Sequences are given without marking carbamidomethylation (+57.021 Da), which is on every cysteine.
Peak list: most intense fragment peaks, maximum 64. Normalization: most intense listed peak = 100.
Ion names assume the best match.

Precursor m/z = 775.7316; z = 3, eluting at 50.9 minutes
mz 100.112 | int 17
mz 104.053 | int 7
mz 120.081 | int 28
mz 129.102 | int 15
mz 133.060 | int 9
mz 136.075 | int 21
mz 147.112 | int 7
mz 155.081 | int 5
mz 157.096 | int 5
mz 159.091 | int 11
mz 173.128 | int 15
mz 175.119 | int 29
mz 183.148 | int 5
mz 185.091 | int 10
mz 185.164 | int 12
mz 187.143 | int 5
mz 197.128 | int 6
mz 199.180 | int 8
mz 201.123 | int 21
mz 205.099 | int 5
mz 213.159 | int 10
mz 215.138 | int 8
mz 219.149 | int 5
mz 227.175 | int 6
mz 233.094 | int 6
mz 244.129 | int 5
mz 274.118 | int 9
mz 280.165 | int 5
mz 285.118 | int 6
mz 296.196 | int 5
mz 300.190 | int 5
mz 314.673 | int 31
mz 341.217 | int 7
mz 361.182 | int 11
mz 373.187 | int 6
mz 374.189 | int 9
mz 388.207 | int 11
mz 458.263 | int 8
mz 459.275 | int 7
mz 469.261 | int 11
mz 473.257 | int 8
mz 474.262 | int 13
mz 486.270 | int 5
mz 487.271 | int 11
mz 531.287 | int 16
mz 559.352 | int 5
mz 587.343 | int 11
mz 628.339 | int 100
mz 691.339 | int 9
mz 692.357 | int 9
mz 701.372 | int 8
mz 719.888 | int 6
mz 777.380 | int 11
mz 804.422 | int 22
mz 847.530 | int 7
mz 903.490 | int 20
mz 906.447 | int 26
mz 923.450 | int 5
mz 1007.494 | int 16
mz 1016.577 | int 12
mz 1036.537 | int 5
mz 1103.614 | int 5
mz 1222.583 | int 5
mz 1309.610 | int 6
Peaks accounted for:
y6: 628.339
y6^2: 314.673
y1: 175.119
immonium F: 120.081
y8: 906.447
b7: 804.422
immonium Y: 136.075
int. LS: 201.123
b8: 903.490
y5: 531.287
y9: 1007.494
int. LS-CO: 173.128
y4: 474.262
int. IV-CO: 185.164
b9: 1016.577
y3: 361.182
y7^2: 388.207
int. IV: 213.159
b6: 691.339
b14-H2O^2: 701.372
immonium M: 104.053
y13: 1309.610
int. TM: 233.094
y12: 1222.583
int. TM-CO: 205.099
int. VLS: 300.190
b2: 244.129
b10: 1103.614
int. PG: 155.081
Match: KDLYGNIVLSGGTTMFPGIADR (99%)
Modified residues: none | Elemental formula: C103H165N27O32S | Calculated monoisotopic mass: 2324.1835 Da | Precursor mass error: -4.5 ppm | Explained intensity: 64% | Bonds covered: 14 of 21 | Neutral mass: 2324.173 Da | Residues the ladder does not order: K1-D2, L3-N6, G11-T13, A20-D21

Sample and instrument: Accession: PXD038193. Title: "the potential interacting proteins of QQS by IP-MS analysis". Sampled organism(s): Arabidopsis thaliana. Conditions of this sample: material: anthers; time: flower stage 12-15; genotype: QQS overexpression (35S:QQS-Flag); extract: anti-FLAG immunoprecipitation. Digestion of the proteins employed trypsin. Fragmentation: HCD; instrument: LTQ.